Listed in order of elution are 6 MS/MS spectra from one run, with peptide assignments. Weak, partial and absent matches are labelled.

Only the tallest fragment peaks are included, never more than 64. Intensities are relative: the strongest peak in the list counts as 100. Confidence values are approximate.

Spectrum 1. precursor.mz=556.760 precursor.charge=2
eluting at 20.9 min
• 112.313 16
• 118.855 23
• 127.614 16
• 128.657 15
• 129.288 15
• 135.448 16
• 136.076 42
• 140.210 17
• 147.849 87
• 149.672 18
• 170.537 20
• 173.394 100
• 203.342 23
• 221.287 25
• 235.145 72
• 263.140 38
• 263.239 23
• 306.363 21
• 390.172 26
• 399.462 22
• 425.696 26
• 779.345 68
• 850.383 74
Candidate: YVAPEQM(+15.99)MK
Certainty: 0.25
Lower-ranked matches: YVAPEQMM(+15.99)K (0.20)
Positional isomers that this scan does not fully resolve.
Precursor neutral mass: 1111.505 Da
Peaks accounted for (best match): 136.076 [imm. Y], 235.145 [a2], 263.140 [b2], 390.172 [y6++], 425.696 [y7++], 779.345 [y6], 850.383 [y7]

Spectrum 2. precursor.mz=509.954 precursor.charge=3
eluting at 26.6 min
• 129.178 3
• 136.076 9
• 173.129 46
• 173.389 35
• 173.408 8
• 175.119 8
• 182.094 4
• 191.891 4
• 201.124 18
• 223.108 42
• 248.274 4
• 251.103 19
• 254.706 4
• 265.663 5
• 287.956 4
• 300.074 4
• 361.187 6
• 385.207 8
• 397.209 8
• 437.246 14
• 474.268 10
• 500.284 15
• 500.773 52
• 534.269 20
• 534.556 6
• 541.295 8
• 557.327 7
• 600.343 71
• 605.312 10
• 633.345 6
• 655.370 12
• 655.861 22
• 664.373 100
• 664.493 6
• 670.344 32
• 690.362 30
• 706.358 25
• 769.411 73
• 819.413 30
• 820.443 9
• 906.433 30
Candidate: SLQSIPRQ(+0.98)ETVLR
Certainty: 0.65
Lower-ranked matches: -
Precursor neutral mass: 1526.840 Da
Peaks accounted for: 173.129 [a2], 175.119 [y1], 201.124 [b2], 500.284 [y8++], 600.343 [y10++], 655.370 [y11-H2O++], 655.861 [y11-NH3++], 664.373 [y11++]

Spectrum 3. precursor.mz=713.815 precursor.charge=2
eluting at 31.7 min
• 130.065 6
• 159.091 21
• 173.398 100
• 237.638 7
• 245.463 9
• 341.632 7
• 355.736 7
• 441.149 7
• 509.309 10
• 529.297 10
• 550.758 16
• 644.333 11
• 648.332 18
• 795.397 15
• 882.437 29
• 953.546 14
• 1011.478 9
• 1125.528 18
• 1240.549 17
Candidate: WDNQ(+0.98)SFSSLADR
Certainty: 0.90
Lower-ranked matches: WDN(+0.98)QSFSSLADR (0.05)
Positional isomers that this scan does not fully resolve.
Formula: C61H87N17O23 | Monoisotopic mass: 1425.6161 Da | Cleavages seen: 6 of 11 | Precursor neutral mass: 1425.615 Da | Stretches of unproven order: S7-R12
Peaks accounted for (best match): 159.091 [imm. W], 648.332 [y6], 795.397 [y7], 882.437 [y8], 1011.478 [y9], 1125.528 [y10], 1240.549 [y11]

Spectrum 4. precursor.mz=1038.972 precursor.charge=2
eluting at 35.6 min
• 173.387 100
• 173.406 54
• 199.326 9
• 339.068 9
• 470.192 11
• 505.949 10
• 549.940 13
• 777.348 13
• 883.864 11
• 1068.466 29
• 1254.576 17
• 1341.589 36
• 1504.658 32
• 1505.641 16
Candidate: SDLSGLYSSVYNDEQ(+0.98)GVSR
Certainty: 0.30
Lower-ranked matches: SDLSGLYSSVYN(+0.98)DEQGVSR (0.25)
Positional isomers that this scan does not fully resolve.
Precursor neutral mass: 2075.929 Da
Peaks accounted for (best match): 1068.466 [y9], 1254.576 [y11], 1341.589 [y12], 1504.658 [y13]

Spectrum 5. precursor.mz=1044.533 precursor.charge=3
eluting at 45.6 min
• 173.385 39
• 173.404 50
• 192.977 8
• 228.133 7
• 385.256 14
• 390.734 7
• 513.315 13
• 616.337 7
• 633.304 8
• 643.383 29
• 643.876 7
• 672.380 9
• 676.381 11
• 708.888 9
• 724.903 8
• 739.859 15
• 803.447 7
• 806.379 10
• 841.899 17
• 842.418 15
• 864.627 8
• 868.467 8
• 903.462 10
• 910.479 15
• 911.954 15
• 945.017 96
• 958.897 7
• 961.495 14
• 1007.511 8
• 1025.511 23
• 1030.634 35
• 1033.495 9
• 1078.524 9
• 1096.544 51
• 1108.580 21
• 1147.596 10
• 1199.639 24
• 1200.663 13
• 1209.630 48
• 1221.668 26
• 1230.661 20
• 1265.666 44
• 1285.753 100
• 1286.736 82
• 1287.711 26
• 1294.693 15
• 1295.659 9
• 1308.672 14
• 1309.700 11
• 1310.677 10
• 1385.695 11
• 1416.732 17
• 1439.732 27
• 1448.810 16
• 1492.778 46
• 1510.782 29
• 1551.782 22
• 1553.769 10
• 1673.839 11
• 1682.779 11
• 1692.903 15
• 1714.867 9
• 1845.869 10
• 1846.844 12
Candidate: LSAMIRPLYANWYGGEVIADSFYGAPLR as its M+1 isotope
Certainty: 0.90
Lower-ranked matches: -
Formula: C146H216N36O39S | Monoisotopic mass: 3129.5746 Da | Cleavages seen: 12 of 27 | Precursor neutral mass: 3130.577 Da (M+1 peak) | Stretches of unproven order: L1-R6, P7-N11, G14-E16, S21-F22, G24-A25, P26-R28
Peaks accounted for: 385.256 [y3], 513.315 [y5], 672.380 [b6], 676.381 [y6], 708.888 [b12++], 910.479 [y8], 911.954 [b16++], 961.495 [b17++], 1007.511 [y9-H2O], 1025.511 [y9], 1078.524 [y10-H2O], 1096.544 [y10], 1209.630 [y11], 1230.661 [b11], 1308.672 [y12], 1416.732 [b12], 1551.782 [y15], 1714.867 [y16]

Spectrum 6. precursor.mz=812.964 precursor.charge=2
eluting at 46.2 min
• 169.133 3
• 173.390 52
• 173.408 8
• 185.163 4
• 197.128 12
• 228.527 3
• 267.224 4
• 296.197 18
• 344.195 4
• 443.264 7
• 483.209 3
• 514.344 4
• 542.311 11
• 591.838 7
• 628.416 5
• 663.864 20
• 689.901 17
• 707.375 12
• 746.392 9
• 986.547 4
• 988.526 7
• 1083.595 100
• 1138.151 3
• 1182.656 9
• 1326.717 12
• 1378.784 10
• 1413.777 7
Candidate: VFPVVPGWDLAGIVR
Certainty: 0.90
Lower-ranked matches: -
Formula: C79H121N19O18 | Monoisotopic mass: 1623.9137 Da | Cleavages seen: 6 of 14 | Precursor neutral mass: 1623.913 Da | Stretches of unproven order: V1-F2, G7-D9, L10-R15
Peaks accounted for: 169.133 [int PV-CO], 197.128 [int PV], 296.197 [int PVV], 344.195 [b3], 443.264 [b4], 542.311 [y10++], 591.838 [y11++], 628.416 [y6], 689.901 [y13++], 986.547 [y9], 1083.595 [y10], 1182.656 [y11], 1378.784 [y13]

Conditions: organism=Ferrimicrobium acidiphilum DSM 19497. The sample: run type: fraction series; strain: DSM 19497; material: cells; fraction: basic reverse phase fraction 07. Peptides were produced with trypsin as the protease. Fragmentation was carried out by HCD, with Orbitrap Fusion as the instrument.